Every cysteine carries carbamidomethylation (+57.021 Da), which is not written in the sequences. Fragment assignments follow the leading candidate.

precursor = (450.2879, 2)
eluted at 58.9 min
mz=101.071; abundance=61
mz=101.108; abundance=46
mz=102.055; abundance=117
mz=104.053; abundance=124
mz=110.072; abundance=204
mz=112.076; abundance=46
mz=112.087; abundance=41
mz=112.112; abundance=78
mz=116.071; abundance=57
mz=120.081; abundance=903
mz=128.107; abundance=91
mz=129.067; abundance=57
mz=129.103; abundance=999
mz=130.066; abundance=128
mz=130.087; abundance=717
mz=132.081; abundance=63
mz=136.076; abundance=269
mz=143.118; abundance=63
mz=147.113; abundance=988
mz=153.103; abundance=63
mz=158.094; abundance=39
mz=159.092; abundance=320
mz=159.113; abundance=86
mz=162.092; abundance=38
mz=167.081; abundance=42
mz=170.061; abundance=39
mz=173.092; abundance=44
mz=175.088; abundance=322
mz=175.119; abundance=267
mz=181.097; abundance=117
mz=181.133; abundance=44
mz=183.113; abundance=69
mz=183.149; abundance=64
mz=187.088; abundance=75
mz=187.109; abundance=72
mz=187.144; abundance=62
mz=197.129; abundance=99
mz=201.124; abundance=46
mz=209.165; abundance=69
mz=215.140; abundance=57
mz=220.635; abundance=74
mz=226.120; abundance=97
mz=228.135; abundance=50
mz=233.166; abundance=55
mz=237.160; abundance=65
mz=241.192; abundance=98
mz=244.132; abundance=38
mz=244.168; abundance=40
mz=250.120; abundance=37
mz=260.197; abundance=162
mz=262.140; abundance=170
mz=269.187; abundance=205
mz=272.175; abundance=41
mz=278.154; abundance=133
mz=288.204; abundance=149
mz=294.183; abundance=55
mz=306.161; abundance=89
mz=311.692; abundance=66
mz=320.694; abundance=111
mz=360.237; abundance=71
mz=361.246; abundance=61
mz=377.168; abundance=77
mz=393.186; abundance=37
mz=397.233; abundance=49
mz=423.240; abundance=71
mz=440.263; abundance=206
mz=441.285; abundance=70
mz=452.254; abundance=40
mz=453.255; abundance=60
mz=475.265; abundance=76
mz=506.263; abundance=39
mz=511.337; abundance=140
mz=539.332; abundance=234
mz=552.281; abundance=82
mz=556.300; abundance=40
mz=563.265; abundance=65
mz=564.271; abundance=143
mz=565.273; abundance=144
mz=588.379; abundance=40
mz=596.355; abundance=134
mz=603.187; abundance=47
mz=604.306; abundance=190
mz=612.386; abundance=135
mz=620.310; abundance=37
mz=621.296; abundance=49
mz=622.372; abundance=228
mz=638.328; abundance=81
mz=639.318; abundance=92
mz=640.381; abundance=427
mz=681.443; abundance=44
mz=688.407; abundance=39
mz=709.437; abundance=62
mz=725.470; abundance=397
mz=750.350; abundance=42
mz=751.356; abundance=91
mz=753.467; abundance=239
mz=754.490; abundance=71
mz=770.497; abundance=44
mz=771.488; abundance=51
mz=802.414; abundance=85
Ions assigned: Imm-Q at 101.071, Imm-K at 101.108, Imm-R-NH3 at 112.087, y1-H2O at 129.103, y1-NH3 at 130.087, y1 at 147.113, y2 at 260.197, b5-H2O 2+ at 311.692, b5 2+ at 320.694, y3 at 361.246, b3-NH3 at 423.240, b3 at 440.263, parent-H2O 2+ at 441.285, a4 at 511.337, b4 at 539.332, y5 at 588.379, a5 at 612.386, b5-H2O at 622.372, b5 at 640.381, a6 at 725.470, b6 at 753.467
Ranking: {"(+42.01)-RLQVTLK": "80%"}

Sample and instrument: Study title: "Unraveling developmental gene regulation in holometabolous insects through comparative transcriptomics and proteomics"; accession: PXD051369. Origin (species): Bombyx mori. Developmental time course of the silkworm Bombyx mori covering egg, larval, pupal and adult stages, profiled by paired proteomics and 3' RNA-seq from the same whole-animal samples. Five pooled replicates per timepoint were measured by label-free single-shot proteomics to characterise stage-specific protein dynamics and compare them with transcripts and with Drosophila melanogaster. Sample details: material: whole animal; time: pupa, day 3 post-pupation; stage: pupa. The digest was prepared with trypsin. The mass spectrometer used was Orbitrap Exploris 480, with HCD as the fragmentation method.